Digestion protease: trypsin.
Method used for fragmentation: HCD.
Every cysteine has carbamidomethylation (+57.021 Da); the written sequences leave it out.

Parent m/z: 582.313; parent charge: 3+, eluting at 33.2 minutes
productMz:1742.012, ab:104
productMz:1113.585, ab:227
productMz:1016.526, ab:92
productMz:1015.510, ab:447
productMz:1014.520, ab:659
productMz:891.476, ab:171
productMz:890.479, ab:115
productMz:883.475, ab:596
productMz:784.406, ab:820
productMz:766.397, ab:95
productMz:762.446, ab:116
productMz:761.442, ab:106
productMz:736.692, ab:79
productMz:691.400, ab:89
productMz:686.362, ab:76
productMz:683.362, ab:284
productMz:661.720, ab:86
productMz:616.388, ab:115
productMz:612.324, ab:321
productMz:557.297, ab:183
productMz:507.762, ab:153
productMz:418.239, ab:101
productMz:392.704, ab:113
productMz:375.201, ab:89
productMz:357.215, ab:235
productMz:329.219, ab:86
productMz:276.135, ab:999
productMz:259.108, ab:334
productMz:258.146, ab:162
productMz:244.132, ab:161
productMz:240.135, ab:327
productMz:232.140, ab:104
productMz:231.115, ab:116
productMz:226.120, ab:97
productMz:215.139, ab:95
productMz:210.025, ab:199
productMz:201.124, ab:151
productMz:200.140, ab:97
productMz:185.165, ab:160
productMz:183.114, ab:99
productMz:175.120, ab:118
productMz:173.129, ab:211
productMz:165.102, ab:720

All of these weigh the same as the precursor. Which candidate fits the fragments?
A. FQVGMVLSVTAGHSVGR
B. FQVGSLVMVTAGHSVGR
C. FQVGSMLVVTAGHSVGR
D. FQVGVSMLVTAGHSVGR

Choice B, FQVGSLVMVTAGHSVGR.

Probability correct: 0.99
Peak assignments:
- 173.129: internal SL-CO
- 175.120: y_1
- 183.114: internal SL-H2O
- 201.124: internal SL
- 226.120: internal VGS-H2O
- 231.115: internal VM
- 232.140: y_2
- 240.135: internal GSL-H2O
- 244.132: internal VGS
- 258.146: internal GSL
- 259.108: b_2-NH3
- 276.135: b_2
- 357.215: internal VGSL
- 375.201: b_3
- 392.704: y_8 2+
- 418.239: y_4
- 507.762: y_10 2+
- 557.297: y_11 2+
- 612.324: y_6
- 683.362: y_7
- 766.397: y_8-H2O
- 784.406: y_8
- 883.475: y_9
- 1014.520: y_10
- 1113.585: y_11